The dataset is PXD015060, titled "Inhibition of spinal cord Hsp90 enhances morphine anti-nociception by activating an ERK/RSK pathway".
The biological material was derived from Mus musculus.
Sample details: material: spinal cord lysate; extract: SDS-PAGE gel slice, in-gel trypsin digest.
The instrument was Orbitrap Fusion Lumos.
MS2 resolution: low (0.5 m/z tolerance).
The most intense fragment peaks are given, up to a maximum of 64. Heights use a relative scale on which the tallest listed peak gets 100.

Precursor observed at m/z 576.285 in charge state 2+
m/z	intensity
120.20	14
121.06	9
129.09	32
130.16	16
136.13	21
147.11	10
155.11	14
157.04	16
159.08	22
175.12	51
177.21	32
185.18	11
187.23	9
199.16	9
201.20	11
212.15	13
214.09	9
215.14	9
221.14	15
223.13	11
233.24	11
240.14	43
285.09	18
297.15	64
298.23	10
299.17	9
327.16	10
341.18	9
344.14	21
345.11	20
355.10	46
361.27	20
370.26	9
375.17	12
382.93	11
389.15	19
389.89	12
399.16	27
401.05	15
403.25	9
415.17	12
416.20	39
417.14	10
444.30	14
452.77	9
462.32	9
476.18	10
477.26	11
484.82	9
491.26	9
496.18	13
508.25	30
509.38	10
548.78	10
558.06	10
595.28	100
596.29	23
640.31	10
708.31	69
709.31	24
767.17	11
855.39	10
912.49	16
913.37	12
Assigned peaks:
595.28	y4
708.31	y5
297.15	b3
175.12	y1
355.10	y5++
240.14	b2
508.25	y3
709.31	y5 13C
596.29	y4 13C
159.08	Imm-W
344.14	y2-NH3
361.27	y2
912.49	y7
120.20	Imm-F
444.30	b4
212.15	a2
913.37	y7 13C
223.13	b2-NH3
855.39	y6
509.38	y3 13C
491.26	y3-NH3
Rank 1: [Dehydrated]-EQGFLSFWR, probability 0.99
Modified residues: dehydration on the N-terminus
Calculated mass: 1150.5560 Da
Bonds covered: 7 of 8
Organism: Mus musculus